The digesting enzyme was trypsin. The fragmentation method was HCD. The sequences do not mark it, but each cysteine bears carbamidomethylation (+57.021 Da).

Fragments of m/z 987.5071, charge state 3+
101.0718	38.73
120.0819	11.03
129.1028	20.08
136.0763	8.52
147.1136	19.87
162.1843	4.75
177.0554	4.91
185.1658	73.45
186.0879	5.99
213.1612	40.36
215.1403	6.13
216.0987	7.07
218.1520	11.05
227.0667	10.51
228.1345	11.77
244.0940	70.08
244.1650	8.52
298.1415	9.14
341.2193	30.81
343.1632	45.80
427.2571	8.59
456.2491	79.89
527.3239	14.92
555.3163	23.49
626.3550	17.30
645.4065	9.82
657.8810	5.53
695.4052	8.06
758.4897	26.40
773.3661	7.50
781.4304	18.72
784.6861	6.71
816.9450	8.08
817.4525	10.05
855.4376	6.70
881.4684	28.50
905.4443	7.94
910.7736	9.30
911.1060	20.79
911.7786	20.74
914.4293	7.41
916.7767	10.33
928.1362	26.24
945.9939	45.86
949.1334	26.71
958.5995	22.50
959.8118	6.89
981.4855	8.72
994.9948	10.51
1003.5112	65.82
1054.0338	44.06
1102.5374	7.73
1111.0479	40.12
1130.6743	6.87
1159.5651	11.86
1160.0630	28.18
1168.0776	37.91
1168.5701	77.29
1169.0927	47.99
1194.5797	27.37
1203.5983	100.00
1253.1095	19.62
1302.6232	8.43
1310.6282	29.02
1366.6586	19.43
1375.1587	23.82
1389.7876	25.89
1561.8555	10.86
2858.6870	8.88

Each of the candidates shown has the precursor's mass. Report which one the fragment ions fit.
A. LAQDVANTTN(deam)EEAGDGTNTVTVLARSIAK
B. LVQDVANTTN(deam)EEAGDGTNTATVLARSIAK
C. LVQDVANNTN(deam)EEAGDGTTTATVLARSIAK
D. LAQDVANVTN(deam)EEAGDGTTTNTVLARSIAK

Choice C, LVQDVANNTN(deam)EEAGDGTTTATVLARSIAK.

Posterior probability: 99%
Matched peaks:
ion	m/z
y(1)	147.1136
y(2)	218.1520
y(6)	645.4065
y(7)	758.4897
y(9)	958.5995
y(11)	1130.6743
y(14)	1389.7876
y(14)²⁺	695.4052
y(16)	1561.8555
y(16)²⁺	781.4304
y(17)²⁺	816.9450
y(18)²⁺	881.4684
y(19)²⁺	945.9939
y(20)²⁺	1003.5112
y(21)²⁺	1054.0338
y(22)²⁺	1111.0479
y(23)²⁺	1168.0776
y(24)²⁺	1203.5983
y(25)²⁺	1253.1095
y(26)²⁺	1310.6282
y(27)³⁺	916.7767
b(2)	213.1612
b(3)	341.2193
b(4)	456.2491
b(5)	555.3163
b(6)	626.3550
y(1)-H2O	129.1028
y(13)-H2O²⁺	657.8810
y(20)-NH3²⁺	994.9948
y(22)-NH3²⁺	1102.5374
y(23)-NH3²⁺	1159.5651
y(24)-H2O²⁺	1194.5797
a(2)	185.1658
a(5)	527.3239
prec-H2O³⁺	981.4855
int. AN	186.0879
int. NT	216.0987
int. VQ	228.1345
int. QD	244.0940
int. VQD	343.1632
Imm-Q	101.0718
y(17)²⁺+i	817.4525
y(23)-NH3²⁺+i	1160.0630
y(23)²⁺+i	1168.5701